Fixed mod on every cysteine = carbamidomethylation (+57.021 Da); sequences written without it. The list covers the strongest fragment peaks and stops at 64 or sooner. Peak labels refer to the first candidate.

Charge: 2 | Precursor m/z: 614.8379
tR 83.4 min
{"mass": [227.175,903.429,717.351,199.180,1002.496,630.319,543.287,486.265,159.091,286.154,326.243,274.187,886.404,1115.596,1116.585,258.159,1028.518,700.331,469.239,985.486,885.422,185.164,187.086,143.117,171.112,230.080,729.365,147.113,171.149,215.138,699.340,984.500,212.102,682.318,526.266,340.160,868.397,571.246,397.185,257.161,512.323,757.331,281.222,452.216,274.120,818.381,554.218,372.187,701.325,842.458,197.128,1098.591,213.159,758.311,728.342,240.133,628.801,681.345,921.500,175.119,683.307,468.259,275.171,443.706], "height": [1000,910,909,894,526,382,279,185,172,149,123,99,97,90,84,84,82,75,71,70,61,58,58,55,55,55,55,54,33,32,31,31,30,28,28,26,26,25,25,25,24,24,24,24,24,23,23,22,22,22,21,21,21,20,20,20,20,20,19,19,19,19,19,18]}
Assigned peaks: y1 147.113, Imm-W 159.091, internal LV-28 185.164, a2 199.180, internal PN 212.102, internal LV 213.159, b2 227.175, y2-18 257.161, internal VW-28 258.159, internal WS 274.120, y2 275.171, internal VW 286.154, b3 326.243, internal PNQ 340.160, y3-17 372.187, y8-17(2+) 443.706, y8(2+) 452.216, y4-18 468.259, y4-17 469.239, y4 486.265, b4 512.323, y5-17 526.266, y5 543.287, y6 630.319, y7-18 699.340, y7-17 700.331, y7 717.351, y8-18 885.422, y8-17 886.404, y8 903.429, y9 1002.496
Shortlist:
* ILVWSSGPNQK: firm
PTMs: none | Formula: C56H89N15O16 | Calculated monoisotopic mass: 1227.6612 Da | Intensity explained: 84% | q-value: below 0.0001 | Protein match: Uncharacterized protein (B9G79_17200, A0A1Z3NCK9) | Protein positions: 123-133 | Taxon: Bdellovibrio bacteriovorus | Measured neutral mass: 1227.661 Da | Order not shown by the fragments: P8-N9

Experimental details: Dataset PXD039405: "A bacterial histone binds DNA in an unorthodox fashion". The digest was prepared with trypsin. MS2 fragmentation method: HCD.